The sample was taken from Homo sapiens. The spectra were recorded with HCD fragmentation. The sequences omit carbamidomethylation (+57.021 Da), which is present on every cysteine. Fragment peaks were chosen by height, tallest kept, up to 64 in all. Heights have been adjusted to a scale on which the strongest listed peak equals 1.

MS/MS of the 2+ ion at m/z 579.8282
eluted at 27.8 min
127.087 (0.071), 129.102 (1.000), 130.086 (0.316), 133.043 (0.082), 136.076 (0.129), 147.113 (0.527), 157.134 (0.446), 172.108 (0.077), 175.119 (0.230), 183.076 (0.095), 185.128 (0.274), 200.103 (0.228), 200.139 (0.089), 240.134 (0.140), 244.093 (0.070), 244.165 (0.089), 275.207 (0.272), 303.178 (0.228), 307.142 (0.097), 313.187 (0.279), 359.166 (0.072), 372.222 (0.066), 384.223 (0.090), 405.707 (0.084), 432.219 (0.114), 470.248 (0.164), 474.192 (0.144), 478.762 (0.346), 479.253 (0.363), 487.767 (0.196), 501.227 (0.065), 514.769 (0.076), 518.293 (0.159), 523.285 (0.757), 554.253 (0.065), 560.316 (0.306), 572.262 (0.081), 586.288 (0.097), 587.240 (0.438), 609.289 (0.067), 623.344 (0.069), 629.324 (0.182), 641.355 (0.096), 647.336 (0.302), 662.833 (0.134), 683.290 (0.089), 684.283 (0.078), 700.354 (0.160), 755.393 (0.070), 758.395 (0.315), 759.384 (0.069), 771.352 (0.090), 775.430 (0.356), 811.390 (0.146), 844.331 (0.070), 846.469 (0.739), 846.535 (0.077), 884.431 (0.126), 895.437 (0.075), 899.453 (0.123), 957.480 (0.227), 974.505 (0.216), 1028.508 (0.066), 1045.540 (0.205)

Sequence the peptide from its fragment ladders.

A precursor at m/z 579.8282 with charge 2+ means a neutral mass of 1157.642 Da.

y series, C-terminal residue first, counted from water plus a proton (19.018):
y1 147.113: +128.095 = K
y2 275.207: +128.094 = K
y4 518.293: +243.086 = a gap consistent with D + Q, or E + N, or G + W
y5 647.336: +129.043 = E
y6 775.430: +128.094 = K
y7 846.469: +71.039 = A
From the last y ion to the intact peptide (MH+): 312.18 = residues not identified by this step

b series, N-terminal residue first, counted from a proton (1.007):
b2 185.128: +184.121 = a gap consistent with A + L/I
b3 313.187: +128.059 = Q
b4 384.223: +71.036 = A
b6 641.355: +257.132 = a gap consistent with A + W, or E + K, or R + T

Combined: [gap 184.121]QAKE[gap 243.086]KK. These steps give only the mass of each gap.

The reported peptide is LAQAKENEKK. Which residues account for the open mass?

LA weighs 184.121, for the gap of 184.121.
NE weighs 243.086, for the gap of 243.086.
The whole peptide comes to 1157.640 Da, against 1157.642 measured.

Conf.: near certain, 99%
Ions assigned: 129.102 y(1)-H2O+, 130.086 y(1)-NH3+, 147.113 y(1)+, 157.134 a(2)+, 172.108 internal AQ-CO, 185.128 b(2)+, 200.103 internal AQ, 200.139 internal AK, 244.093 internal EN, 275.207 y(2)+, 313.187 b(3)+, 384.223 b(4)+, 478.762 y(8)-H2O++, 479.253 y(8)-NH3++, 487.767 y(8)++, 501.227 internal KENE, 514.769 y(9)-NH3++, 518.293 y(4)+, 523.285 y(9)++, 629.324 y(5)-H2O+, 641.355 b(6)+, 647.336 y(5)+, 775.430 y(6)+, 846.469 y(7)+